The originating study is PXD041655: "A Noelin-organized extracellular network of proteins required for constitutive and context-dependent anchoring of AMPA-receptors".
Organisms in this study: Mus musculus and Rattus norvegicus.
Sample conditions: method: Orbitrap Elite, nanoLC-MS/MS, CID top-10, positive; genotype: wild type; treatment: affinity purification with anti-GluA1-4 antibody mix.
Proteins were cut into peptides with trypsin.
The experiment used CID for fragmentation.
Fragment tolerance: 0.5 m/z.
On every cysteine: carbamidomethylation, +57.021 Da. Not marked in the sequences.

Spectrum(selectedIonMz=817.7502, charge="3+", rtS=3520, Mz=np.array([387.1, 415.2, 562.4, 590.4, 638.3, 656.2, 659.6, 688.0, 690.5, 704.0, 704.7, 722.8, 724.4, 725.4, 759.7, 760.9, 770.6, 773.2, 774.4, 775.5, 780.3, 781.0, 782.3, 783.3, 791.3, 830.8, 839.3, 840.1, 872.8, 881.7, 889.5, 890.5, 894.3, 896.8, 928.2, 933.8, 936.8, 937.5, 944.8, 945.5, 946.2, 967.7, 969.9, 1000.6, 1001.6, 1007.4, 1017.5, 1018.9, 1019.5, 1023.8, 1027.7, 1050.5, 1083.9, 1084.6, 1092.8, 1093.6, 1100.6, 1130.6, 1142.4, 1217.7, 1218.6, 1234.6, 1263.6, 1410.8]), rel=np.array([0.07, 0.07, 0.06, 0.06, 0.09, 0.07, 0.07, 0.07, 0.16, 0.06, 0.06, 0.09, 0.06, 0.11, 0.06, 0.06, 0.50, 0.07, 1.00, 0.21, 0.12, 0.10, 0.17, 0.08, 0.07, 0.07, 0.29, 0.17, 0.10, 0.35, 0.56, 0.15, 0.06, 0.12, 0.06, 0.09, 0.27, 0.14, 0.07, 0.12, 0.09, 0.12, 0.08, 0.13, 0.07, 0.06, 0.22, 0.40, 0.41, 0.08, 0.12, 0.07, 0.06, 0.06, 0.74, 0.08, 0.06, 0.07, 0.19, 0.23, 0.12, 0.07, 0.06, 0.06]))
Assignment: APVFFQSDDKVSLQDPSALATSK - 0.99
Modified residues: none; Molecular formula: C109H171N27O37; Mass error: -1.7 ppm; Cleavages seen: 14 of 22; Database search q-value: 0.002; Source protein: Microtubule-associated protein 2 (Map2, P20357); Position in protein: 340-362; Taxon: Mus musculus; Precursor neutral mass: 2450.229 Da; Termini: one end was not made by the enzyme; Order taken from the database: A1-P2, S7-D8, K10-V11, P16-S17, A18-L19, A20-K23
Peak annotations:
- 415.2: b4
- 562.4: b5
- 590.4: y6
- 690.5: b6
- 774.4: y8
- 775.5: y8 iso1
- 780.3: y15++
- 782.3: b14++
- 839.3: b15++
- 881.7: y17++
- 889.5: y9
- 890.5: y9 iso1
- 945.5: y18++
- 1007.4: b9
- 1017.5: y10
- 1018.9: y19++
- 1023.8: b19++
- 1092.8: y20++
- 1100.6: b21-H2O++
- 1130.6: y11
- 1142.4: y21++
- 1217.7: y12
- 1218.6: y12 iso1
- 1234.6: b11